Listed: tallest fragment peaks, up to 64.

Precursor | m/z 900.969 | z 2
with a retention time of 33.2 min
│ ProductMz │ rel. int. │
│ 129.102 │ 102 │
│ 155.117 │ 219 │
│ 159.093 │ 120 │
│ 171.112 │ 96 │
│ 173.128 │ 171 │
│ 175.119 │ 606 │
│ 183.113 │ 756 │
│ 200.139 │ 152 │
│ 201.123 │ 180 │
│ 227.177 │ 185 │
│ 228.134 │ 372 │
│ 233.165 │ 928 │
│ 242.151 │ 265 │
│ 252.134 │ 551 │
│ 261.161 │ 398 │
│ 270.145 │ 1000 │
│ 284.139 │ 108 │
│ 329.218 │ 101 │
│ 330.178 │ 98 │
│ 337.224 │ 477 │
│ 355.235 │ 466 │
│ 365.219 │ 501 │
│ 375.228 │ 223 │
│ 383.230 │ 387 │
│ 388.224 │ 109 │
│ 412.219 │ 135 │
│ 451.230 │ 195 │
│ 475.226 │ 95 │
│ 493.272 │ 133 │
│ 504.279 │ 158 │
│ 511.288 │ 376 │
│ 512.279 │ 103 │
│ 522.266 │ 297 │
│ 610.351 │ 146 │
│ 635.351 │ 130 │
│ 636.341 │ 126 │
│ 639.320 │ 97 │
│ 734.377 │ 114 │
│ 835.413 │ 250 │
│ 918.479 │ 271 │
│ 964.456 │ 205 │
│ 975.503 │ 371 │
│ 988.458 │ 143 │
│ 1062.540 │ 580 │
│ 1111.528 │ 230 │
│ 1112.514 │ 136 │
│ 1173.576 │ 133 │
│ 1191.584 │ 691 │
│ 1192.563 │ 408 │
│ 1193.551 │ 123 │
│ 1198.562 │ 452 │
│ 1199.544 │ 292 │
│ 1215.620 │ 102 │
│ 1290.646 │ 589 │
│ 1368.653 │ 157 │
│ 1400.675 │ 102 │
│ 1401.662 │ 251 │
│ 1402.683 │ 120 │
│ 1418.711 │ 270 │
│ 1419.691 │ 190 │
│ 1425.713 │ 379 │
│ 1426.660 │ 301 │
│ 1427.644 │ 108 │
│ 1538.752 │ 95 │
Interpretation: (+26)-VGSIQVESGPWLAFER
Probability: 90%
PTMs: an acetaldehyde adduct on the N-terminus; Calculated mass: 1799.9206 Da; Explained intensity: 57%; Cleavages seen: 12 of 15; From protein: Beta-crystallin B3 (Crybb3, Q9JJU9); Position in protein: 56-71; Observed mass: 1799.923 Da
Fragment ions: 270.15 [b3] | 183.11 [b2] | 1191.58 [y10] | 175.12 [y1] | 1290.65 [y11] | 1062.54 [y9] | 252.13 [b3-H2O] | 365.22 [b4-H2O] | 355.24 [a4] | 383.23 [b4] | 511.29 [b5] | 228.13 [internal-QV] | 975.50 [y8] | 522.27 [y4] | 918.48 [y7] | 1418.71 [y12] | 242.15 [a3] | 155.12 [a2] | 451.23 [y3] | 201.12 [internal-SI] | 173.13 [internal-SI-CO] | 200.14 [internal-QV-CO] | 610.35 [b6] | 1173.58 [y10-H2O] | 493.27 [b5-H2O] | 635.35 [y5] | 159.09 [imm W] | 284.14 [internal-PW]

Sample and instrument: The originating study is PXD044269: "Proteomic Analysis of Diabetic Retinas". The sample originates from Mus musculus. Sample conditions: strain: C57BL/6J; material: retina; extract: global proteome (no glycan enrichment). The sample was digested using trypsin. Fragmentation: HCD; instrument: LTQ Orbitrap Velos.